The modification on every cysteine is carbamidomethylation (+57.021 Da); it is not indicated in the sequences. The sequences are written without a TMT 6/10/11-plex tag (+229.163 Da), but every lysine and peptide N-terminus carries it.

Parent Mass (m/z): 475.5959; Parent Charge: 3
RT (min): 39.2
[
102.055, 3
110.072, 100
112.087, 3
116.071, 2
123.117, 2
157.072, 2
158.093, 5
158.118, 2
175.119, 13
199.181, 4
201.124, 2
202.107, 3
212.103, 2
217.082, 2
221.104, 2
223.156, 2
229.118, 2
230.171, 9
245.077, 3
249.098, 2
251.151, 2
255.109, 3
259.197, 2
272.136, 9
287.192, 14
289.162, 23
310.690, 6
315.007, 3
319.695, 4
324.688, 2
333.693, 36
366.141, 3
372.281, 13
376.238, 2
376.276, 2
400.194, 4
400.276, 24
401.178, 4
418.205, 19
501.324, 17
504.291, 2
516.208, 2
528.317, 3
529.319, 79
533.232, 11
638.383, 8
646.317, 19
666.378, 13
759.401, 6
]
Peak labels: 175.12 y(1), 289.16 y(2), 418.21 y(3), 533.23 y(4), 646.32 y(5), 759.40 y(6), 287.19 b(1), 400.28 b(2), 529.32 b(3), 666.38 b(4), 333.69 b(4)^2, 504.29 b(7)^2, 158.09 y(1)-NH3, 272.14 y(2)-NH3, 400.19 y(3)-H2O, 401.18 y(3)-NH3, 516.21 y(4)-NH3, 324.69 b(4)-H2O^2, 259.20 a(1), 372.28 a(2), 501.32 a(3), 638.38 a(4), 201.12 internal LD-CO, 217.08 internal DE-CO, 223.16 internal HL-CO, 229.12 internal LD, 245.08 internal DE, 251.15 internal HL, 102.06 immonium E, 110.07 immonium H, 112.09 immonium R-NH3, 230.17 intact tag
Interpretation: GLEHLLDENR
Estimated confidence: 99%
Formula: C58[13C]4H102N17[15N]O20; Monoisotopic mass: 1423.7622 Da; Precursor mass error: +2.6 ppm; Explained intensity: 91%; From protein: Cullin-4A (Cul4a, Q3TCH7)

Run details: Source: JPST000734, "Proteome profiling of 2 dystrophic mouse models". Sample organism: Mus musculus. Recorded for this sample: strain: C57BL/6 background; material: tibialis anterior muscle; health: mixed: healthy and Duchenne muscular dystrophy models; time: 16 weeks of age; multiplexed genotypes: wild type, mdx, mdx52 (3 mice each); fraction: IEF fraction 53. Cleavage enzyme: trypsin. Instrument used: Q Exactive. Fragmentation used: HCD.